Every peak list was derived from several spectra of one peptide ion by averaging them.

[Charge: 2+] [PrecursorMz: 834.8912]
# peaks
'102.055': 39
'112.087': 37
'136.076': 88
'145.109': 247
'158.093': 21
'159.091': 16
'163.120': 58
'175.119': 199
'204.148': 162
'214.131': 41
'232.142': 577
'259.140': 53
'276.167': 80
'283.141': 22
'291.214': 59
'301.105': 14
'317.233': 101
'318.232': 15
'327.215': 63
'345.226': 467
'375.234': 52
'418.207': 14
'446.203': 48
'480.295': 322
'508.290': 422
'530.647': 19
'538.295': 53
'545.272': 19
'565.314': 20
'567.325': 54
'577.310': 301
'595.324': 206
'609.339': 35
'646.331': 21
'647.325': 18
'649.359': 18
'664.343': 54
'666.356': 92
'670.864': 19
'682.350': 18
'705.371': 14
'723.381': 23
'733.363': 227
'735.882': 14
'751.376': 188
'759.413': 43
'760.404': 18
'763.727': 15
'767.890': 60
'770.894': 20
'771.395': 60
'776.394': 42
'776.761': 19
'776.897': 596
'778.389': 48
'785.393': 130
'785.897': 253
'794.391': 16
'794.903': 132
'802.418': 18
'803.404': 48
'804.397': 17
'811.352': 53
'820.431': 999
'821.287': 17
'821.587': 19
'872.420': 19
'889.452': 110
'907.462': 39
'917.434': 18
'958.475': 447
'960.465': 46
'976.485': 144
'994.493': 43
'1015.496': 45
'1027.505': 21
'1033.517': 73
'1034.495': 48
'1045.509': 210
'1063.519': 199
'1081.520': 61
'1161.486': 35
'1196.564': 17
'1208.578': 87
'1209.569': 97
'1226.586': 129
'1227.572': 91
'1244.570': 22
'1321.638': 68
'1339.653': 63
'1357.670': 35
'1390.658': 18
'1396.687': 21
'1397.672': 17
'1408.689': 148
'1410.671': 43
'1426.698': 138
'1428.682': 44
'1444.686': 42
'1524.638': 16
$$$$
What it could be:
1. [iTRAQ4plex]-SLYSSS[Phospho]PGGAYVTR [95%]
Modifications: an iTRAQ 4-plex tag on the N-terminus and phosphorylation on S6 | Explained intensity: 63% | Protein: Vimentin (Vim, P20152) | Stretches of unproven order: none
Fragment ions: 175.119 is y_1+, 276.167 is y_2+, 375.234 is y_3+, 538.295 is y_4+, 609.339 is y_5+, 666.356 is y_6+, 723.381 is y_7+, 820.431 is y_8+, 1161.486 is y_11+, 232.142 is b_1+, 345.226 is b_2+, 508.290 is b_3+, 595.324 is b_4+, 682.350 is b_5+, 158.093 is y_1-NH3+, 259.140 is y_2-NH3+, 705.371 is y_7-H2O+, 802.418 is y_8-H2O+, 803.404 is y_8-NH3+, 889.452 is y_9-H3PO4+, 976.485 is y_10-H3PO4+, 1063.519 is y_11-H3PO4+, 1226.586 is y_12-H3PO4+, 1339.653 is y_13-H3PO4+, 327.215 is b_2-H2O+, 577.310 is b_4-H2O+, 664.343 is b_5-H2O+, 751.376 is b_6-H3PO4+, 1033.517 is b_10-H3PO4+, 1196.564 is b_11-H3PO4+, 1396.687 is b_13-H3PO4+, 204.148 is a_1+, 317.233 is a_2+, 480.295 is a_3+, 567.325 is a_4+, 785.897 is p-H3PO4++, 283.141 is int. PGGA, 446.203 is int. PGGAY, 545.272 is int. PGGAYV, 112.087 is R-NH3 immonium, 136.076 is Y immonium, 145.109 is whole tag, 318.232 is a_2+ M+1, 804.397 is y_8-NH3+ M+1, 1227.572 is y_12-H3PO4+ M+1, 1397.672 is b_13-H3PO4+ M+1

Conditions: The sample analysed here came from Mus musculus. Dissociation method: HCD.